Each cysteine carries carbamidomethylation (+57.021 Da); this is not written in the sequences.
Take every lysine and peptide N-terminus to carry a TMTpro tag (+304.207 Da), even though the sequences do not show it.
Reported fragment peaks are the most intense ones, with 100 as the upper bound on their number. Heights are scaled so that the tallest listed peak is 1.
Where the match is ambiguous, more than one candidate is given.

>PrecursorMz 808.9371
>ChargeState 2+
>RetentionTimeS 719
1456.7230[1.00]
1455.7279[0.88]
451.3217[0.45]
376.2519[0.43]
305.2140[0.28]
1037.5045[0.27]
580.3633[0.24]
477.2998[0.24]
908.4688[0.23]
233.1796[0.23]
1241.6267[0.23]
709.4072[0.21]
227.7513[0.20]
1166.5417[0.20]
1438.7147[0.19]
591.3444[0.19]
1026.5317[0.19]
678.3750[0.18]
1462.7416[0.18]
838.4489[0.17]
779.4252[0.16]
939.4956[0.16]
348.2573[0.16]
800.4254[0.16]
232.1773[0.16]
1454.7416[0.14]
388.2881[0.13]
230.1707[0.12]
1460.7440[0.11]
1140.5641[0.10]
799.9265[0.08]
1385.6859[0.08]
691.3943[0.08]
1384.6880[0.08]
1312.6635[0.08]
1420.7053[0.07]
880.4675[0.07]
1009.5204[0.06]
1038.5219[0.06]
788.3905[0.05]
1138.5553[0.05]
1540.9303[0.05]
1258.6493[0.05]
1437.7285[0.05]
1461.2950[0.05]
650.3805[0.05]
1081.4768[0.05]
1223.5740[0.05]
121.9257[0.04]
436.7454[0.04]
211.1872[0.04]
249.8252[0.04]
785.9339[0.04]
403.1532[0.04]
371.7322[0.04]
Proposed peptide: ATNSTEEEK
Certainty: 99%
Calculated monoisotopic mass: 1615.8550 Da; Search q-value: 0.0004; Protein match: Rho GTPase-activating protein 29 (ARHGAP29, Q52LW3); Residues: 469-477; Taxon: Homo sapiens; Precursor neutral mass: 1615.860 Da; Residues the ladder does not order: none
Matched peaks: 451.3217: y_1 +K, 580.3633: y_2 +E, 709.4072: y_3 +E, 838.4489: y_4 +E, 939.4956: y_5 +T, 1026.5317: y_6 +S, 1140.5641: y_7 +N, 1241.6267: y_8 +T, 376.2519: b_1 +A, 477.2998: b_2 +T, 591.3444: b_3 +N, 678.3750: b_4 +S, 779.4252: b_5 +T, 908.4688: b_6 +E, 1037.5045: b_7 +E, 1166.5417: b_8 +E, 691.3943: y_3-H2O, 348.2573: a_1, 650.3805: a_4, 880.4675: a_6, 1009.5204: a_7, 1138.5553: a_8, 799.9265: parent-H2O^2, 800.4254: parent-NH3^2, 305.2140: intact tag

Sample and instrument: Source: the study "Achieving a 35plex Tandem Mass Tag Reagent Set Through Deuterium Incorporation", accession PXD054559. The sample under study is from Homo sapiens. Sample details: material: cells. Peptides were generated by digestion with trypsin. Precursors were fragmented using HCD.